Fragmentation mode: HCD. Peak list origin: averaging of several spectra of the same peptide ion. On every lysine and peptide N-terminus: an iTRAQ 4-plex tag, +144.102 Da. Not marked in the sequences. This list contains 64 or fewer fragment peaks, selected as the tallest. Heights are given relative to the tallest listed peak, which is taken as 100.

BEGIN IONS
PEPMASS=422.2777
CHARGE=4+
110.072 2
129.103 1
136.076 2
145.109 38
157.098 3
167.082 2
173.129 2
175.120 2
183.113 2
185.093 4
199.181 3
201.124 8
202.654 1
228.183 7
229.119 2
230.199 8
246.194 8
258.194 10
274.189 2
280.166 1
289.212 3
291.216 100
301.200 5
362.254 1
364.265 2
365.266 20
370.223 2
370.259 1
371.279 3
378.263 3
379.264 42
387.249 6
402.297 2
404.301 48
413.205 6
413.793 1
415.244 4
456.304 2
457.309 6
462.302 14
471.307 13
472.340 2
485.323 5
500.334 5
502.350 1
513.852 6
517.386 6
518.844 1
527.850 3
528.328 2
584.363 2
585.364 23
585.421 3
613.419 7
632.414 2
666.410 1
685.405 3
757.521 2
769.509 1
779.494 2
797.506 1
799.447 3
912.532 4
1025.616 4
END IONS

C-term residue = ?
The residue is lysine (K).

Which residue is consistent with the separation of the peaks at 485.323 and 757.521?
A residue mass of 272.197, that of lysine (K) with an iTRAQ 4-plex tag, matches the observed gap of 272.198.

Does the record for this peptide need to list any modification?
None.

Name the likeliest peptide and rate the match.
1) LLNKPSLDLLK - 0.99

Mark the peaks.
145.109  whole tag
157.098  internal PS-CO
167.082  internal PS-H2O
173.129  internal SL-CO
183.113  internal SL-H2O
185.093  internal PS
201.124  internal SL
202.654  y2²⁺
229.119  internal LD
230.199  a1
258.194  b1
274.189  y1-NH3
291.216  y1
301.200  y8⁴⁺
370.259  b4-H2O²⁺
371.279  b2
379.264  b4²⁺
387.249  internal NK
404.301  y2
413.205  internal PSLD
462.302  b6-H2O²⁺
471.307  b6²⁺
485.323  b3
500.334  internal LNK
517.386  y3
518.844  b7-H2O²⁺
527.850  b7²⁺
585.364  b8²⁺
632.414  y4
757.521  b4